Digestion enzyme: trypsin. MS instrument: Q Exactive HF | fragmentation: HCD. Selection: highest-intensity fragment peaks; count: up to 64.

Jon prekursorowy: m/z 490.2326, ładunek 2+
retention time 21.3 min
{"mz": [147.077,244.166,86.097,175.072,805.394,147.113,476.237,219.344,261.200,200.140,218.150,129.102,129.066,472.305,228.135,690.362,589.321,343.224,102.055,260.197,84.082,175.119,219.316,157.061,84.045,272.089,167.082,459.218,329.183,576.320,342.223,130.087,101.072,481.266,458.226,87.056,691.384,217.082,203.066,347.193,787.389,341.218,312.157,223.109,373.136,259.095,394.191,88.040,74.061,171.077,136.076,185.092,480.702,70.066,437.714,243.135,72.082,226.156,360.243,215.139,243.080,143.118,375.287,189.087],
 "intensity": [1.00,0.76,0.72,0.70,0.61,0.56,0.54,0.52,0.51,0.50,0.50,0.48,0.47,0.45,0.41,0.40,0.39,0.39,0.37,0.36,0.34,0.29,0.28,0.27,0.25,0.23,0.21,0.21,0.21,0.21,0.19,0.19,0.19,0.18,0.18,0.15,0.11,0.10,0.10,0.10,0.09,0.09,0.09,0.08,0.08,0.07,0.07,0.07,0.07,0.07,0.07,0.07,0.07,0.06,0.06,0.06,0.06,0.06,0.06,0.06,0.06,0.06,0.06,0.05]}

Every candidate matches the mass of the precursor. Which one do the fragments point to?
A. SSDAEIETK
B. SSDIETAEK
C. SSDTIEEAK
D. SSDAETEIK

C, namely SSDTIEEAK. The b and y ion matches total 4 for A, 5 for B, 8 for C and 5 for D.

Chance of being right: 99%
Matched peaks:
m/z 147.113: y1+
m/z 218.150: y2+
m/z 347.193: y3+
m/z 476.237: y4+
m/z 589.321: y5+
m/z 690.362: y6+
m/z 805.394: y7+
m/z 175.072: b2+
m/z 129.102: y1-H2O+
m/z 130.087: y1-NH3+
m/z 200.140: y2-H2O+
m/z 329.183: y3-H2O+
m/z 458.226: y4-H2O+
m/z 787.389: y7-H2O+
m/z 394.191: y7-H2O++
m/z 437.714: y8-H2O++
m/z 157.061: b2-H2O+
m/z 272.089: b3-H2O+
m/z 373.136: b4-H2O+
m/z 147.077: a2+
m/z 189.087: int DT-CO
m/z 203.066: int SD
m/z 215.139: int TI
m/z 217.082: int DT
m/z 243.135: int IE
m/z 259.095: int EE
m/z 74.061: Imm-T
m/z 84.045: Imm-E-H2O
m/z 84.082: Imm-K-NH3
m/z 86.097: Imm-L/I
m/z 88.040: Imm-D
m/z 102.055: Imm-E